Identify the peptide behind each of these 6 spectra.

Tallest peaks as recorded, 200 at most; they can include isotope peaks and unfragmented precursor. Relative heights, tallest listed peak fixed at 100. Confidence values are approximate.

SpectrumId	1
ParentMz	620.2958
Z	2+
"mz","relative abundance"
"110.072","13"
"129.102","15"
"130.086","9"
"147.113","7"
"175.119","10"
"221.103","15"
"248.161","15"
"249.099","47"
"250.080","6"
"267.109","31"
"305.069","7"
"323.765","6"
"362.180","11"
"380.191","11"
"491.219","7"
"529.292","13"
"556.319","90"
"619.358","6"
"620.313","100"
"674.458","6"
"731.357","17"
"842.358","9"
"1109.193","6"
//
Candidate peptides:
  EHLEPAADETK: 99%
Modifications: none | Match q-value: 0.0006 | Species: Bacillus subtilis | Neutral mass: 1238.577 Da
Annotated peaks: imm H 110.072 | y1-H2O 129.102 | y1-NH3 130.086 | y1 147.113 | y2 248.161 | b2-H2O 249.099 | b2 267.109 | b3-H2O 362.180 | b3 380.191 | y7 731.357

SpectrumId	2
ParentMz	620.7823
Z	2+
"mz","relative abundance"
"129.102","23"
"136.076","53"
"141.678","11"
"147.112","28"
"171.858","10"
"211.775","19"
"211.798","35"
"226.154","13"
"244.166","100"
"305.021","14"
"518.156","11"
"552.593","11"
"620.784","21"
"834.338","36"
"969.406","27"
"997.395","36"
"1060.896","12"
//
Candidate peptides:
  DFDRGENYPK: 90%
Modifications: none | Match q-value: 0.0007 | Species: Bacillus subtilis | Neutral mass: 1239.550 Da
Annotated peaks: y1-H2O 129.102 | imm Y 136.076 | y1 147.112 | y2-H2O 226.154 | y2 244.166 | p^2+ 620.784 | b7 834.338 | a8 969.406 | b8 997.395

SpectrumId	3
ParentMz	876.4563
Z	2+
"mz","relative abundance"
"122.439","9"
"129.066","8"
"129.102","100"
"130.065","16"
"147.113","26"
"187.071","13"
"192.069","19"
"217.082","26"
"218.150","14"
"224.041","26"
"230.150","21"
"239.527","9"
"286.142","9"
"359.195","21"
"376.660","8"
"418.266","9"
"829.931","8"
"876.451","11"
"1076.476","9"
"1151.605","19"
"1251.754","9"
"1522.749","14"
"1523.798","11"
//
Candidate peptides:
  TKEEIEQFLTDSLAK: 90%
Modifications: none | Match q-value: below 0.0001 | Species: Bacillus subtilis | Neutral mass: 1750.898 Da
Annotated peaks: y1-H2O 129.102 | y1 147.113 | y2 218.150 | b2 230.150 | b3 359.195 | y4 418.266 | y10 1151.605 | y13 1522.749

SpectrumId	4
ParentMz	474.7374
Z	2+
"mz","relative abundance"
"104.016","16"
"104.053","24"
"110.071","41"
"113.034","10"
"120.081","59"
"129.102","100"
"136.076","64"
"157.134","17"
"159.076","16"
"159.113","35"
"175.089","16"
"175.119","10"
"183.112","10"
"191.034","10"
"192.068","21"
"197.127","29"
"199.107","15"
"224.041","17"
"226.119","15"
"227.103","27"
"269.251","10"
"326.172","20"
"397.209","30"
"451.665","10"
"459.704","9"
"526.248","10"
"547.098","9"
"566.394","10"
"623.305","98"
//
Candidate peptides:
  [-17.0265]-QLTPESYK: 90%
Modifications: cyclisation to pyroglutamate on the N-terminus | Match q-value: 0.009 | Species: Bacillus subtilis | Neutral mass: 947.460 Da
Annotated peaks: y1-H2O 129.102 | imm Y 136.076 | a2 197.127 | b3 326.172 | y3 397.209 | y4 526.248 | y5 623.305

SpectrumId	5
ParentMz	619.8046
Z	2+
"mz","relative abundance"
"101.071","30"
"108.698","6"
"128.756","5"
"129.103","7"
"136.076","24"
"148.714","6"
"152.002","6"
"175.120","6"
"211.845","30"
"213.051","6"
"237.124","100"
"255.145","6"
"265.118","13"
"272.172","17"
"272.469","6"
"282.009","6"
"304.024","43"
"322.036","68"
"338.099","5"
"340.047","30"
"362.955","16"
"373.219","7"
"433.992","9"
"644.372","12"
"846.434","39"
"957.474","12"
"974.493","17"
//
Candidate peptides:
  TYQSDGTLTPR: 99%
Modifications: none | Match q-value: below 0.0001 | Species: Bacillus subtilis | Neutral mass: 1237.595 Da
Annotated peaks: imm Q 101.071 | imm Y 136.076 | y1 175.120 | a2 237.124 | y2-NH3 255.145 | b2 265.118 | y2 272.172 | y3 373.219 | y6 644.372 | y8 846.434 | y9-NH3 957.474 | y9 974.493

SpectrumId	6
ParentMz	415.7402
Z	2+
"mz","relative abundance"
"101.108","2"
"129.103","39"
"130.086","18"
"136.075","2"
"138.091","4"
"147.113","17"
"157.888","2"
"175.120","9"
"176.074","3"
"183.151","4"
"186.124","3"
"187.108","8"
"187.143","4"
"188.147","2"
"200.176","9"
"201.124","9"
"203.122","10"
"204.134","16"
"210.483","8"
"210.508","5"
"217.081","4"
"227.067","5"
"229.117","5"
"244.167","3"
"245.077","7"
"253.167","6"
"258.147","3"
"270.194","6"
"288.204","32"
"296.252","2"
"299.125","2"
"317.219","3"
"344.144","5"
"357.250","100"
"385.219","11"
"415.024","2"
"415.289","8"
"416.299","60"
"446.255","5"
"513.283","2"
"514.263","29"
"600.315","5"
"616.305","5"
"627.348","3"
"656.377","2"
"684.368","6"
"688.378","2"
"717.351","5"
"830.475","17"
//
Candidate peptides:
  RLDEIGK: 85%
  RLDELGK: 15%
The I/L forms fit the peaks equally well.
Modifications: none | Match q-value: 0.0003 | Neutral mass: 829.466 Da
Annotated peaks (top candidate): imm K 101.108 | y1-H2O 129.103 | y1-NH3 130.086 | y1 147.113 | y2-H2O 186.124 | y2-NH3 187.108 | y2 204.134 | b2-NH3 253.167 | b2 270.194 | y3 317.219 | b3 385.219 | b4 514.263 | b5 627.348 | a6 656.377 | b6 684.368 | p 830.475

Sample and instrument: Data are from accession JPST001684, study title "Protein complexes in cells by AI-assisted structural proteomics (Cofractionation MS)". The sample derives from Bacillus subtilis subsp. subtilis str. 168. The peptides come from proteins digested with trypsin. The instrument in this experiment was Q Exactive.